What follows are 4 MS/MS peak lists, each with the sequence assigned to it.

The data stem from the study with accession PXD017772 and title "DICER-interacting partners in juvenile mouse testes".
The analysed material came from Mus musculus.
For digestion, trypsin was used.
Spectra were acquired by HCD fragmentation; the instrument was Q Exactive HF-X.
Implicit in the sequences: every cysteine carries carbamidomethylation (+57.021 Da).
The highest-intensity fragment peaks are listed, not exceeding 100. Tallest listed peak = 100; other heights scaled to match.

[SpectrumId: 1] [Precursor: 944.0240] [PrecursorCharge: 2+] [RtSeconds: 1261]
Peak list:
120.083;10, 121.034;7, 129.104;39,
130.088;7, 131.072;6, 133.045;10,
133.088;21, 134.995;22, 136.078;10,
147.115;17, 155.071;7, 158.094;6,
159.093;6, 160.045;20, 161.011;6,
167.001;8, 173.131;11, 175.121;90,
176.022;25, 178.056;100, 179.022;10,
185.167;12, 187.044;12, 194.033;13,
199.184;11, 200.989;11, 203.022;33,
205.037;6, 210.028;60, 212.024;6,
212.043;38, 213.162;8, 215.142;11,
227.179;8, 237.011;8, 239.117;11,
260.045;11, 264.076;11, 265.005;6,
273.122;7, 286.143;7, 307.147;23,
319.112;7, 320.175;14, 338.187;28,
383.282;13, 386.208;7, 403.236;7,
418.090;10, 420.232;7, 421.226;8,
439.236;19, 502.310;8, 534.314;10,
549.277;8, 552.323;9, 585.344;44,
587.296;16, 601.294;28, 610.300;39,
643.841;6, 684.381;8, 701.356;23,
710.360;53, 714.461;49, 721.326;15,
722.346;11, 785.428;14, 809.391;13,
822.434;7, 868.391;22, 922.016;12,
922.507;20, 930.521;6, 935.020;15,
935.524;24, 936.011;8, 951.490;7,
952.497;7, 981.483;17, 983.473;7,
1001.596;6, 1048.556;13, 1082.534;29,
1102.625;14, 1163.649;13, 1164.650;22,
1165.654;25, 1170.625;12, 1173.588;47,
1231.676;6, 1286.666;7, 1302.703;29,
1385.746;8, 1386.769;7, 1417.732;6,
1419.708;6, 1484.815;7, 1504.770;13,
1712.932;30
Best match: ILRSDAETATDLVVLDR - fairly confident
Modifications: none
Formula: C80H139N23O29
Calculated monoisotopic mass: 1886.0109 Da
Matched intensity: 30%
Order not fixed by the main ion series: T8-D11, L15-D16
Ion assignments: 175.121 -> y1 +R | 403.236 -> y3 +LD | 502.310 -> y4 +V | 714.461 -> y6 +LV | 1102.625 -> y10 | 1231.676 -> y11 +E | 1302.703 -> y12 +A | 1417.732 -> y13 +D | 1504.770 -> y14 +S | 227.179 -> b2 +IL | 383.282 -> b3 +R | 585.344 -> b5 +SD | 785.428 -> b7 +AE | 1173.588 -> b11 | 587.296 -> b11++ | 1286.666 -> b12 +L | 643.841 -> b12++ | 1385.746 -> b13 +V | 1484.815 -> b14 +V | 1712.932 -> b16 +LD | 158.094 -> y1-NH3 | 273.122 -> y2-NH3 | 386.208 -> y3-NH3 | 822.434 -> y15-NH3++ | 199.184 -> a2 | 935.020 -> parent-H2O++ | 935.524 -> parent-H2O++ iso1

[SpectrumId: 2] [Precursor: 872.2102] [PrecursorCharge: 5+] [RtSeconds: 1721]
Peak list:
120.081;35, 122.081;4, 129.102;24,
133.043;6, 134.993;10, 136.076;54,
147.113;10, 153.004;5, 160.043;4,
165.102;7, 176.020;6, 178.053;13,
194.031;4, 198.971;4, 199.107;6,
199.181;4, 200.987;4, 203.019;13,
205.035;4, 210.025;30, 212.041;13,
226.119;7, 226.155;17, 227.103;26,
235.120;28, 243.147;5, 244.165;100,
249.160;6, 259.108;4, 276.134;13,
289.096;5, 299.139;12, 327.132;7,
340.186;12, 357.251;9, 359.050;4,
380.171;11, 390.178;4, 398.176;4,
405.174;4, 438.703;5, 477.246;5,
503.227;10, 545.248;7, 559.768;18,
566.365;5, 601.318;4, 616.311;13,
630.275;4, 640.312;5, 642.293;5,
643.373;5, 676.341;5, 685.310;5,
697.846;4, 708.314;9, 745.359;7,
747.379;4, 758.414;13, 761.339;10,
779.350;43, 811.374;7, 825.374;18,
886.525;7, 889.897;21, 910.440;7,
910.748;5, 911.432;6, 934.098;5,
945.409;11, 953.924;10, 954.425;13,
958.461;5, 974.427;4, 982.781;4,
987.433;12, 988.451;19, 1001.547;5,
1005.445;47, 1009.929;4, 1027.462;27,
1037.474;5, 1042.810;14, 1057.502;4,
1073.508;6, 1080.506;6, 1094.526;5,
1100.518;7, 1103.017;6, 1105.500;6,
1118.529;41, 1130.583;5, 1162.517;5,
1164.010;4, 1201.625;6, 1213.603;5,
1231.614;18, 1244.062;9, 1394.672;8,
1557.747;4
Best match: HPYFYAPELLYYANKYNGVFQECCQAEDKGACLLPK - confident
Modifications: only the fixed ones
Formula: C199H286N48O57S3
Calculated monoisotopic mass: 4356.0119 Da
Matched intensity: 79%
Order not fixed by the main ion series: H1-P2, A13-K15, C24-Q25, G30-L33
Ion assignments: 147.113 -> y1 +K | 244.165 -> y2 +P | 357.251 -> y3 +L | 758.414 -> y7 | 886.525 -> y8 +K | 1001.547 -> y9 +D | 1130.583 -> y10 +E | 1201.625 -> y11 +A | 601.318 -> y11++ | 745.359 -> y13++ +CQ | 825.374 -> y14++ +C | 889.897 -> y15++ +E | 953.924 -> y16++ +Q | 1027.462 -> y17++ +F | 685.310 -> y17+++ | 1105.500 -> y19++ +GV | 1162.517 -> y20++ +N | 1244.062 -> y21++ +Y | 934.098 -> y24+++ +ANK | 988.451 -> y25+++ +Y | 1042.810 -> y26+++ +Y | 1080.506 -> y27+++ +L | 235.120 -> b2 +HP | 398.176 -> b3 +Y | 545.248 -> b4 +F | 708.314 -> b5 +Y | 779.350 -> b6 +A | 390.178 -> b6++ | 438.703 -> b7++ +P | 1005.445 -> b8 +E | 503.227 -> b8++ | 1118.529 -> b9 +L | 559.768 -> b9++ | 1231.614 -> b10 +L | 616.311 -> b10++ | 1394.672 -> b11 +Y | 697.846 -> b11++ | 1557.747 -> b12 +Y | 1103.017 -> b18++ | 129.102 -> y1-H2O | 226.155 -> y2-H2O | 945.409 -> y16-NH3++ | 380.171 -> b3-H2O | 761.339 -> b6-H2O | 987.433 -> b8-H2O | 1100.518 -> b9-H2O | 1213.603 -> b10-H2O | 1094.526 -> b18-NH3++ | 199.107 -> PE-CO internal | 227.103 -> PE internal | 243.147 -> NK internal | 276.134 -> FQ internal | 289.096 -> CQ internal | 299.139 -> YY-CO internal | 327.132 -> YY internal | 340.186 -> PEL internal | 405.174 -> FQE internal | 477.246 -> YANK internal | 642.293 -> PYFYA internal | 120.081 -> immonium F | 133.043 -> immonium C(cam) | 136.076 -> immonium Y | 954.425 -> y16++ iso1

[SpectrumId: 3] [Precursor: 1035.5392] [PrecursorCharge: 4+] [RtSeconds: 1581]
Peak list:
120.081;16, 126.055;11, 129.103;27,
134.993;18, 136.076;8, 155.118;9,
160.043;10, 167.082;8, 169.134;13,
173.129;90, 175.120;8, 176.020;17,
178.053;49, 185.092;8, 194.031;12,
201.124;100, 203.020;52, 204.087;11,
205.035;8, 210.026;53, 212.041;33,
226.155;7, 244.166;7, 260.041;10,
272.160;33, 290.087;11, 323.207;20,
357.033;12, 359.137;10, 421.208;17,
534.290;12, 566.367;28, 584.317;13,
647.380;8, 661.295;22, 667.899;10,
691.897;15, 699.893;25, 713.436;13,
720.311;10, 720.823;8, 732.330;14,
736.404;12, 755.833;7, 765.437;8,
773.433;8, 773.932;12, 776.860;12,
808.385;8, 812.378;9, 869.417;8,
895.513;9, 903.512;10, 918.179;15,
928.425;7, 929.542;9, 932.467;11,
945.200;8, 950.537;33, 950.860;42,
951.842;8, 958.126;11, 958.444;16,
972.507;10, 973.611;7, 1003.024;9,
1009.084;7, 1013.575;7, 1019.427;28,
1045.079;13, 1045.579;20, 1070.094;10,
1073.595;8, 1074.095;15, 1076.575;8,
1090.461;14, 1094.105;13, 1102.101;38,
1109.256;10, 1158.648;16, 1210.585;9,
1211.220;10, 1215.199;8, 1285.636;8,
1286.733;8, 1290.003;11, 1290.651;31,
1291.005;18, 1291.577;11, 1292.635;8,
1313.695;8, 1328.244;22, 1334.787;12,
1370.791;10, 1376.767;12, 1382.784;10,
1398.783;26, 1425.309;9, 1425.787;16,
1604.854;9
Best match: TVAPSTCSKPTCPPPELLGGPSVFIFPPKPKDTLM(ox)ISR - fairly confident
Modifications: oxidation on M35
Formula: C186H300N46O54S3
Calculated monoisotopic mass: 4138.1305 Da
Matched intensity: 42%
Order not fixed by the main ion series: T1-V2, P4-K9, P10-C12, P15-E16, P21-V23, F24-I25, P27-K29, P30-D32, T33-S37
Ion assignments: 175.120 -> y1 +R | 736.404 -> y6 | 1076.575 -> y9 +PKD | 1398.783 -> y12 +PPK | 699.893 -> y12++ | 773.433 -> y13++ +F | 903.512 -> y15++ +FI | 1045.079 -> y18++ +PSV | 1073.595 -> y19++ +G | 1102.101 -> y20++ +G | 1158.648 -> y21++ +L | 1215.199 -> y22++ +L | 1328.244 -> y24++ +PE | 1376.767 -> y25++ +P | 918.179 -> y25+++ | 1425.309 -> y26++ +P | 950.537 -> y26+++ | 1290.003 -> y35+++ | 1313.695 -> y36+++ +A | 201.124 -> b2 +TV | 272.160 -> b3 +A | 932.467 -> b9 | 1334.787 -> y12-CH4SO | 667.899 -> y12-CH4SO++ | 173.129 -> a2 | 244.166 -> a3 | 323.207 -> PPK internal | 359.137 -> PTC internal | 421.208 -> PPPE internal | 534.290 -> PPPEL internal | 647.380 -> PPPELL internal | 120.081 -> immonium F | 773.932 -> y13++ iso1 | 1045.579 -> y18++ iso1 | 1074.095 -> y19++ iso1

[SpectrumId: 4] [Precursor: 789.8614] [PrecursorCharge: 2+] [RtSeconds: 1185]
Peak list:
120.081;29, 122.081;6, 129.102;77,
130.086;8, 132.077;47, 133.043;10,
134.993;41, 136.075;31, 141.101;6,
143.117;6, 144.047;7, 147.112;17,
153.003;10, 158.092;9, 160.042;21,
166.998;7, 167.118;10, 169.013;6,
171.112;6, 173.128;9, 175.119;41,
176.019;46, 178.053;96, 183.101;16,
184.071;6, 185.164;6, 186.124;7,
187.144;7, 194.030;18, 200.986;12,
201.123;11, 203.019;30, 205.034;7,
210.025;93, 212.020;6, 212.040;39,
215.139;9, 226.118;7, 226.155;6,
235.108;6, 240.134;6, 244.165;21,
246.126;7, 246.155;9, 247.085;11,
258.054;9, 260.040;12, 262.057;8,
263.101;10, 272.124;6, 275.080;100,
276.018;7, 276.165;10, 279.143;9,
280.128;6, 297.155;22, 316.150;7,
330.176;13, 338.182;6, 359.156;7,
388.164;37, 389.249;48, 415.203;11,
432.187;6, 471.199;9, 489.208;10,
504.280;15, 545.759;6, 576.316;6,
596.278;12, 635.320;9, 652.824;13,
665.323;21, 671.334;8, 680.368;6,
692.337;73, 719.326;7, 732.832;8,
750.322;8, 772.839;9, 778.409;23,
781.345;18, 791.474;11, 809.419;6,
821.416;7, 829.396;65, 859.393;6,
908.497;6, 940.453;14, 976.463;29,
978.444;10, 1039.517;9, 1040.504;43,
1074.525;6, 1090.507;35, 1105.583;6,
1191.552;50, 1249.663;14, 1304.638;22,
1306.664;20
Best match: NCLTNFHGMDLTR - confident
Modifications: only the fixed ones
Formula: C65H103N21O21S2
Calculated monoisotopic mass: 1577.7079 Da
Matched intensity: 38%
Order not fixed by the main ion series: none
Ion assignments: 175.119 -> y1 +R | 276.165 -> y2 +T | 389.249 -> y3 +L | 504.280 -> y4 +D | 635.320 -> y5 +M | 692.337 -> y6 +G | 829.396 -> y7 +H | 415.203 -> y7++ | 976.463 -> y8 +F | 1090.507 -> y9 +N | 545.759 -> y9++ | 1191.552 -> y10 +T | 596.278 -> y10++ | 1304.638 -> y11 +L | 652.824 -> y11++ | 732.832 -> y12++ +C | 275.080 -> b2 +NC | 388.164 -> b3 +L | 489.208 -> b4 +T | 750.322 -> b6 +NF | 158.092 -> y1-NH3 | 258.054 -> b2-NH3 | 471.199 -> b4-H2O | 247.085 -> a2 | 781.345 -> parent-NH3++ | 120.081 -> immonium F | 133.043 -> immonium C(cam)